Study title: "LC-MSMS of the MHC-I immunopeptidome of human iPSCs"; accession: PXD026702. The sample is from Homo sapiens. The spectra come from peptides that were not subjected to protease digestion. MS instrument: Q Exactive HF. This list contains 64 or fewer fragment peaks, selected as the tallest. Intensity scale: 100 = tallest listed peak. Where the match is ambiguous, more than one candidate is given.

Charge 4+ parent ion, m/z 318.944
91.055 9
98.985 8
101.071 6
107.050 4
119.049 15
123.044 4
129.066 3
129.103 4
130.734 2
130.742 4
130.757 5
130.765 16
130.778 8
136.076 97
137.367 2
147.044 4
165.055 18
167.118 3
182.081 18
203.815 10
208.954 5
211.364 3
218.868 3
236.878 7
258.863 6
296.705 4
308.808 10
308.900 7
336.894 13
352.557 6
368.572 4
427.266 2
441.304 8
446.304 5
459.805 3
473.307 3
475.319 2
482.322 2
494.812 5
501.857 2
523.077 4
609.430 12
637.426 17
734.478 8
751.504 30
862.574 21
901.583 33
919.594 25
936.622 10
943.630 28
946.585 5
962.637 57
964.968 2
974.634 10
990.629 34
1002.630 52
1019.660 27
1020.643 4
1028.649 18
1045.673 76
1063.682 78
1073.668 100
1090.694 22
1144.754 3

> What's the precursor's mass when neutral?
First m/z − 1.00728, then × 4: 1271.747 Da.

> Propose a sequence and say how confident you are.
1. RKRPVPKGATY | firm, 99%

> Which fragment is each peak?
y1 (182.081), b3 (441.304), b5 (637.426), b6 (734.478), b7 (862.574), b8 (919.594), b9 (990.629), b8-H2O (901.583), b10-H2O (1073.668), a5 (609.430), a9 (962.637), imm. Y (136.076)

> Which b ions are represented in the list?
b3, b5, b6, b7, b8 and b9.

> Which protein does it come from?
Large ribosomal subunit protein eL15 (RPL15, P61313), residues 71 to 81.

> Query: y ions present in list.
y1.

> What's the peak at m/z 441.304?
The signal at m/z 441.304 is annotated b3: the first 3 residues (RKR), charge 1+.